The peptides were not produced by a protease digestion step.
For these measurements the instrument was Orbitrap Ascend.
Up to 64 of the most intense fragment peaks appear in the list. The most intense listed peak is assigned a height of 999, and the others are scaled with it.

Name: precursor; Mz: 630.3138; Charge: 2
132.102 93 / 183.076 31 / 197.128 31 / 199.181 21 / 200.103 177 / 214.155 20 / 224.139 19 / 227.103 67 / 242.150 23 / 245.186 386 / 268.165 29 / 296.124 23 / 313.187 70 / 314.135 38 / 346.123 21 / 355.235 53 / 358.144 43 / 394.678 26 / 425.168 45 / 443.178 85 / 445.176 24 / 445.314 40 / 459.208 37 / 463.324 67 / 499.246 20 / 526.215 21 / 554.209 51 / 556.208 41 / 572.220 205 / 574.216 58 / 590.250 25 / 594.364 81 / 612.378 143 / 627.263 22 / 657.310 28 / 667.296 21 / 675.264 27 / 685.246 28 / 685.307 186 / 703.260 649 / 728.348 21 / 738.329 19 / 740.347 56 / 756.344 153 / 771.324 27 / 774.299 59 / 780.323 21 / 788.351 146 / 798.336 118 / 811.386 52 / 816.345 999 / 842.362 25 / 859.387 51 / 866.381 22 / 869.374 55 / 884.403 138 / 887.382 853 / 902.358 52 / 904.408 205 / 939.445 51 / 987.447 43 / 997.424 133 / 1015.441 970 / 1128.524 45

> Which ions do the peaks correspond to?
132.102: y_1
200.103: internal AQ
214.155: internal QL-CO
227.103: internal PE
242.150: internal QL
245.186: y_2
296.124: internal PES-H2O
313.187: internal IAQ
314.135: internal PES
346.123: internal ESE
355.235: y_3-H2O
358.144: b_3
443.178: internal PESE
445.176: b_4
459.208: internal SEEI
556.208: b_5-H2O
572.220: internal PESEE
574.216: b_5
675.264: a_6
685.246: b_6-H2O
685.307: internal PESEEI
703.260: b_6
788.351: a_7
798.336: b_7-H2O
816.345: b_7
859.387: a_8
869.374: b_8-H2O
887.382: b_8
987.447: a_9
997.424: b_9-H2O
1015.441: b_9
1128.524: b_10

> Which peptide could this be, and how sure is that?
1. MPESEEIAQLL: secure, 98%

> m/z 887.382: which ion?
The annotation at m/z 887.382 is b_8, which stands for the first 8 residues (MPESEEIA), charge 1+.

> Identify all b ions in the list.
b3, b4, b5, b6, b7, b8, b9 and b10.

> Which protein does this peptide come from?
CDK5 regulatory subunit-associated protein 3 (CDK5RAP3, Q96JB5), residues 48 to 58.